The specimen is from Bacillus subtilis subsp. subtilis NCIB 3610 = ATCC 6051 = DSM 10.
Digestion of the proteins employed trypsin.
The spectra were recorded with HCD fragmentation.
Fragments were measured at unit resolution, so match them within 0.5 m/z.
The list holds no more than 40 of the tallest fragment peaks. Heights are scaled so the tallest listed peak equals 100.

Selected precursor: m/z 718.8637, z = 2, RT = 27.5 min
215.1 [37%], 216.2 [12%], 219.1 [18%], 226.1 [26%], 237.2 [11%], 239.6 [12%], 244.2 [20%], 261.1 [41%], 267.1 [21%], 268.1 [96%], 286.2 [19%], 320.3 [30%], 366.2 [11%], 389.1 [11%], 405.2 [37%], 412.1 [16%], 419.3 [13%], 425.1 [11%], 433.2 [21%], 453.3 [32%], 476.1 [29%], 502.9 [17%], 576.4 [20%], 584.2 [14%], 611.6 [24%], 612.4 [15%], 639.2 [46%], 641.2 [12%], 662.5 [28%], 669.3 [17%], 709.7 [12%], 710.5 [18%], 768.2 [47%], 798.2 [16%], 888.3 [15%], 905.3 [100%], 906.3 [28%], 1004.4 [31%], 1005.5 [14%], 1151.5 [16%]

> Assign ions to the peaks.
215.1 = b2 | 261.1 = y2 | 268.1 = b3-H2O | 286.2 = b3 | 389.1 = y3 | 405.2 = a4 | 433.2 = b4 | 453.3 = y7^2+ | 476.1 = y4 | 502.9 = y8^2+ | 576.4 = y9^2+ | 639.2 = y5 | 662.5 = y11^2+ | 669.3 = b6 | 709.7 = precursor-H2O^2+ | 768.2 = y6 | 798.2 = b7 | 888.3 = y7-NH3 | 905.3 = y7 | 906.3 = y7 isotope | 1004.4 = y8 | 1005.5 = y8 isotope | 1151.5 = y9

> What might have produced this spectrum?
LTAFVHEYSQNK
Conf.: 99%
Runners-up: none